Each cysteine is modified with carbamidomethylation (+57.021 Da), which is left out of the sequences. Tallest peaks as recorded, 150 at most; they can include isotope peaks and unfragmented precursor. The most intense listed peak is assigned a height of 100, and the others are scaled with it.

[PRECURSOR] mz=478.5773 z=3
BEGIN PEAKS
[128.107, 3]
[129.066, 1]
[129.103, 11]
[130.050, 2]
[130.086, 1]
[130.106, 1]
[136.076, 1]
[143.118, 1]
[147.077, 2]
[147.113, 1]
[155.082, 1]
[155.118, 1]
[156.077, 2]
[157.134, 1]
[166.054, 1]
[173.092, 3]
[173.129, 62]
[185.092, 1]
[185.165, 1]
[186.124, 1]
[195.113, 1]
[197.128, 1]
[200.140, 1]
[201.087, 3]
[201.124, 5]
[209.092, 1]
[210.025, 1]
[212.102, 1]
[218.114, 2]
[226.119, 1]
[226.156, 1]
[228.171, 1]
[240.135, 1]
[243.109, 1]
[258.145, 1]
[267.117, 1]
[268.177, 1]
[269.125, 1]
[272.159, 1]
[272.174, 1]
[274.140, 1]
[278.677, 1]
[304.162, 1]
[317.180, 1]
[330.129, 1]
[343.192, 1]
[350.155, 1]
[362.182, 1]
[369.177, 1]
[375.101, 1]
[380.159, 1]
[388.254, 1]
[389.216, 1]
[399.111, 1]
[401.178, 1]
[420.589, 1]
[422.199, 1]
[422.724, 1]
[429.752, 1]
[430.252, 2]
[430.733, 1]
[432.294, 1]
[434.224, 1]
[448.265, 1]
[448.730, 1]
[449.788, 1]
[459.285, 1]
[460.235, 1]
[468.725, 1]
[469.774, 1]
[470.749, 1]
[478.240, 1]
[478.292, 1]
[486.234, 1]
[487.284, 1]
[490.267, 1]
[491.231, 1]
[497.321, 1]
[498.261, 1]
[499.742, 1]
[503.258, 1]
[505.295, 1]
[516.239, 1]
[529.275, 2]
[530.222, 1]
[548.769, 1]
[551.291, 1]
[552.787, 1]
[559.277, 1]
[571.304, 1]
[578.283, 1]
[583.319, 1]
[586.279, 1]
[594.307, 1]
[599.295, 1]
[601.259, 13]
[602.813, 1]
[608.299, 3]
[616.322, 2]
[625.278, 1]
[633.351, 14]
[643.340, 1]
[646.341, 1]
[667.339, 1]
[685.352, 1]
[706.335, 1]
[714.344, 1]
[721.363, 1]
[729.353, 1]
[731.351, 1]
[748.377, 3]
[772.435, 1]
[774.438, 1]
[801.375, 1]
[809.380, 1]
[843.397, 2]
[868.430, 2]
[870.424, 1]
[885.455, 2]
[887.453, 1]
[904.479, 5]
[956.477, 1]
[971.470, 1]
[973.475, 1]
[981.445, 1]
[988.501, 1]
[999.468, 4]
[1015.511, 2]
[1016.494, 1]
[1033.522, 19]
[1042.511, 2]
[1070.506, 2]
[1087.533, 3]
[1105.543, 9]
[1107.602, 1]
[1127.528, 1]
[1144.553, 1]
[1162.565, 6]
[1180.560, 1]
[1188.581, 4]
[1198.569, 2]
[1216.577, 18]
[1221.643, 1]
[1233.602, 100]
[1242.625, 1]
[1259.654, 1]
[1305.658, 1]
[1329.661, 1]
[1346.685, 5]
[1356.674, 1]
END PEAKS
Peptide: SIAEERDKRMAQ (confident)
Modified residues: none | Molecular formula: C57H100N20O21S | Calculated mass: 1432.7093 Da | From protein: Small ribosomal subunit protein eS4 (rps-4, Q9N3X2) | Order not fixed by the main ion series: K8-M10
Assigned peaks:
m/z 129.066: y1-H2O
m/z 130.050: y1-NH3
m/z 147.077: y1
m/z 173.129: a2
m/z 201.087: y2-NH3
m/z 201.124: b2
m/z 218.114: y2
m/z 272.159: b3
m/z 317.180: y5²⁺
m/z 330.129: AEE internal
m/z 401.178: ERD internal
m/z 486.234: AEER internal
m/z 487.284: KRMA internal
m/z 529.275: ERDK internal
m/z 530.222: EERD internal
m/z 608.299: y10-H2O²⁺
m/z 616.322: y5-NH3
m/z 633.351: y5
m/z 731.351: y6-NH3
m/z 748.377: y6
m/z 801.375: b7
m/z 887.453: y7-NH3
m/z 904.479: y7
m/z 1015.511: y8-H2O
m/z 1016.494: y8-NH3
m/z 1033.522: y8
m/z 1144.553: y9-H2O
m/z 1162.565: y9
m/z 1216.577: y10-NH3
m/z 1233.602: y10
m/z 1329.661: y11-NH3
m/z 1346.685: y11

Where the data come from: Derived from Caenorhabditis elegans. Experimental condition: strain: syp-4::ha(ie29); gfp::cosa-1(meIs8); genotype: HA-tagged SYP-4, GFP-tagged COSA-1; material: meiotic nuclei from germline; time: young adult (48 hours after L1); medium: peptone-enriched nematode growth medium with E. coli OP50; treatment: bait: anti-HA antibody (SYP-4::HA); extract: anti-HA immunoprecipitation, in-gel digestion. Proteins were cut into peptides with chymotrypsin.